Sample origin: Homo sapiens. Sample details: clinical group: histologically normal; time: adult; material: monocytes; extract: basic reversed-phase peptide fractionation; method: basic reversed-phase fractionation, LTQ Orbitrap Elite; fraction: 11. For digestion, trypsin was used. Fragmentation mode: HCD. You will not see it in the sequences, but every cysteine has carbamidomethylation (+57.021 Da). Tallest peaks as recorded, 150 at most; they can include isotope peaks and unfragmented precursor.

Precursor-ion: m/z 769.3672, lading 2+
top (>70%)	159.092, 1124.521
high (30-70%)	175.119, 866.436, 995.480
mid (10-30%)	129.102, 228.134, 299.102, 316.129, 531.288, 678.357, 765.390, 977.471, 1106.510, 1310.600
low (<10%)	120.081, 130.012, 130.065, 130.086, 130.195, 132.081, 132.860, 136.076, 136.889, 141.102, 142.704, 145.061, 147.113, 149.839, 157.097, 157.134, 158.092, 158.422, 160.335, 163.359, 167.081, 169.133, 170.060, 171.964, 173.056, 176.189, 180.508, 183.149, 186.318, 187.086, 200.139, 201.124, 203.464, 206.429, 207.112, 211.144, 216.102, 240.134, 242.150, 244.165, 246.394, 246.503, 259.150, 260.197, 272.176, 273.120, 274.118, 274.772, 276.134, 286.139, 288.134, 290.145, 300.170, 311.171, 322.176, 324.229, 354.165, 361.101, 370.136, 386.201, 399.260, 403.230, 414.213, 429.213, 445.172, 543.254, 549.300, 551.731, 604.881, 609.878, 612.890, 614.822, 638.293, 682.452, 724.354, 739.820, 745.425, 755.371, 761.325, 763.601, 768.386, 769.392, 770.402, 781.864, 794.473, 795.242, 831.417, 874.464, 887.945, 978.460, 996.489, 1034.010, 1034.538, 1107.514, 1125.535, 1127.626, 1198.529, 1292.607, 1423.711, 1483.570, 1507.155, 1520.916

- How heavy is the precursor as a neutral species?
  From (m/z − 1.00728) × 2 we get 1536.720 Da.

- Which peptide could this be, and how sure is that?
  (+43.01)-ALWEETSFQLDR
Certainty: 99%

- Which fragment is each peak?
  120.081 -> Imm-F; 158.092 -> y1-NH3; 159.092 -> Imm-W; 175.119 -> y1; 200.139 -> a2; 228.134 -> b2; 242.150 -> int(QL); 272.176 -> int(LW-CO); 273.120 -> y2-NH3; 276.134 -> int(FQ); 288.134 -> int(WE-CO); 290.145 -> y2; 300.170 -> int(LW); 316.129 -> int(WE); 386.201 -> y3-NH3; 403.230 -> y3; 414.213 -> b3; 429.213 -> int(LWE); 445.172 -> int(WEE); 531.288 -> y4; 543.254 -> b4; 678.357 -> y5; 765.390 -> y6; 866.436 -> y7; 977.471 -> y8-H2O; 978.460 -> y8-NH3; 995.480 -> y8; 996.489 -> y8 isotope; 1106.510 -> y9-H2O; 1107.514 -> y9-H2O isotope; 1124.521 -> y9; 1310.600 -> y10

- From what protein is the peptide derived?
  Phosphoribosylformylglycinamidine synthase (PFAS, O15067), residues 1009 to 1020.